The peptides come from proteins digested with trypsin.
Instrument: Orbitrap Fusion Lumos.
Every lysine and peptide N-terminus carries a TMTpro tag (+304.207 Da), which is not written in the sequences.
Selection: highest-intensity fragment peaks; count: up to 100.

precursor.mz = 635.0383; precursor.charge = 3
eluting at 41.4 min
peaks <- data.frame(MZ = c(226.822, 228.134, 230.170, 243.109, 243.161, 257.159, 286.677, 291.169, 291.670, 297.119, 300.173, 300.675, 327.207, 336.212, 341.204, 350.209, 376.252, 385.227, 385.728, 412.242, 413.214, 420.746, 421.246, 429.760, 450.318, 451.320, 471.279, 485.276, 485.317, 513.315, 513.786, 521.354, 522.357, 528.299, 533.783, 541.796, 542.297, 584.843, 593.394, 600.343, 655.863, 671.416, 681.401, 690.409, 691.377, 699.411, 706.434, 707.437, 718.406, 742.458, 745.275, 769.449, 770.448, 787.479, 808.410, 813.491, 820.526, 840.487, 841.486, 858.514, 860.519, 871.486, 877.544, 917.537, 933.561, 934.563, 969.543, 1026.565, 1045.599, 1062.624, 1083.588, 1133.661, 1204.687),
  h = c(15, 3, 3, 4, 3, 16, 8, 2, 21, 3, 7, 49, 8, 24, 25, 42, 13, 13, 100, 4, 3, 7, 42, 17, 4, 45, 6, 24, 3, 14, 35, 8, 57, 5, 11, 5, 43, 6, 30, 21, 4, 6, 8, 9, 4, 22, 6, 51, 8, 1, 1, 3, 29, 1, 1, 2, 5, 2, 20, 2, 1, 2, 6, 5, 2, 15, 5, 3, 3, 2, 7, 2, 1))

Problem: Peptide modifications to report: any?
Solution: Negative.

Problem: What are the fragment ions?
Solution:
228.13 internal-IN
243.11 internal-QGG
257.16 b2++
291.67 b3-H2O++
300.68 b3++
341.20 b4-H2O++
350.21 b4++
376.25 b1+
385.73 b5++
412.24 b6-H2O++
421.25 b6++
451.32 y1+
485.28 b7++
485.32 a2+
513.32 b2+
513.79 b8++
522.36 y2+
533.78 b9-NH3++
542.30 b9++
593.39 y3+
600.34 b3+
655.86 b11++
671.42 a4+
681.40 b4-H2O+
690.41 y4-NH3+
691.38 b12++
699.41 b4+
707.44 y4+
742.46 a5+
770.45 b5+
813.49 a6+
820.53 y5+
841.49 b6+
860.52 y6-NH3+
877.54 y6+
917.54 y7-NH3+
934.56 y7+
969.54 b7+
1026.57 b8+
1045.60 y8-NH3+
1062.62 y8+
1083.59 b9+
1133.66 y9+
1204.69 y10+

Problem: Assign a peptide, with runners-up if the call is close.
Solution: AHSVAAQGGINAAK
Match confidence: almost certain, 99%

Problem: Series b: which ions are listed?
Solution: b1, b2, b3, b4, b5, b6, b7, b8, b9, b11 and b12.

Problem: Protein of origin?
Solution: succinate dehydrogenase (sdhA, Q6MRQ0), residues 73 to 86.

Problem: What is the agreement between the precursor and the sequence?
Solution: That is an error of -0.1 ppm, since the calculated m/z is 635.0384.